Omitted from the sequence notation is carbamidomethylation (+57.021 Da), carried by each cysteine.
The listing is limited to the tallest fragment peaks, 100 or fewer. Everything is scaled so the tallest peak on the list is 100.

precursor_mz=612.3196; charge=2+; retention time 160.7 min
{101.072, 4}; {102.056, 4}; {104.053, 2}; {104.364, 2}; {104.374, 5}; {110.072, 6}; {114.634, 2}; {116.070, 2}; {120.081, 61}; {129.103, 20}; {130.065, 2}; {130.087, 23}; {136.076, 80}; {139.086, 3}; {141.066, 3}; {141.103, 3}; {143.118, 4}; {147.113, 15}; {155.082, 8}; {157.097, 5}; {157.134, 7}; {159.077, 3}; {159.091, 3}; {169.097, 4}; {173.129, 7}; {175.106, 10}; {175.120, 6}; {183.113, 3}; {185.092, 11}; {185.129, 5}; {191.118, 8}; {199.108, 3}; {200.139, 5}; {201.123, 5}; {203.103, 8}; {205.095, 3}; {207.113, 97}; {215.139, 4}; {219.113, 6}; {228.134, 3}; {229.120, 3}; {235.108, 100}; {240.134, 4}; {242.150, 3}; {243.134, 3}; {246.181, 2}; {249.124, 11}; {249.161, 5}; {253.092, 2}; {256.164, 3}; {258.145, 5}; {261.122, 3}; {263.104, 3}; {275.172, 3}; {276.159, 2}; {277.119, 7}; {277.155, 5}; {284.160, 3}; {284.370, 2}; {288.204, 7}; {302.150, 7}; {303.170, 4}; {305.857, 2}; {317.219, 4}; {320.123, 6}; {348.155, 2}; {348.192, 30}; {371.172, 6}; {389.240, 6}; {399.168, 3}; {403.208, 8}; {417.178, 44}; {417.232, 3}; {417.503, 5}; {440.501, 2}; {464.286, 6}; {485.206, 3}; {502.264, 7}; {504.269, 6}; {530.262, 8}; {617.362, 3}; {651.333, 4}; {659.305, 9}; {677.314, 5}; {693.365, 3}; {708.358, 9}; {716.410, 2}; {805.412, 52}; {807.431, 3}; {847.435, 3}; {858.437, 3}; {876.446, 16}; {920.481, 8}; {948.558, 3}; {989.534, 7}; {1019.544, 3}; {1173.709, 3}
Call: AYLAPGFDIEK (confident, 99%)
Elemental formula: C58H86N12O17
Theoretical neutral mass: 1222.6234 Da
Intensity explained: 73%
Order not fixed by the main ion series: A1-Y2
Annotated peaks: {"102.056": "immonium E", "120.081": "immonium F", "129.103": "y1-H2O", "130.087": "y1-NH3", "136.076": "immonium Y", "141.103": "internal AP-CO", "147.113": "y1", "155.082": "internal PG", "157.134": "internal LA-CO", "169.097": "internal AP", "185.129": "internal LA", "201.123": "internal DI-CO", "205.095": "internal GF", "207.113": "a2", "215.139": "internal IE-CO", "229.120": "internal DI", "235.108": "b2", "243.134": "internal IE", "249.161": "internal YL-CO", "258.145": "y2-H2O", "263.104": "internal FD", "276.159": "y2", "277.155": "internal YL", "302.150": "internal PGF", "320.123": "internal GFD", "348.192": "b3", "389.240": "y3", "403.208": "y7++", "417.178": "internal PGFD", "504.269": "y4", "530.262": "internal PGFDI", "651.333": "y5", "659.305": "internal PGFDIE", "708.358": "y6", "805.412": "y7", "858.437": "y8-H2O", "876.446": "y8", "989.534": "y9"}

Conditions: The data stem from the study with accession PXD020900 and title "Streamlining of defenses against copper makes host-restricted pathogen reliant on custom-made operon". Source species: Bordetella bronchiseptica. Experimental condition: material: cells; medium: Stainer-Scholte medium. The proteins had been digested by trypsin. The instrument used was Q Exactive.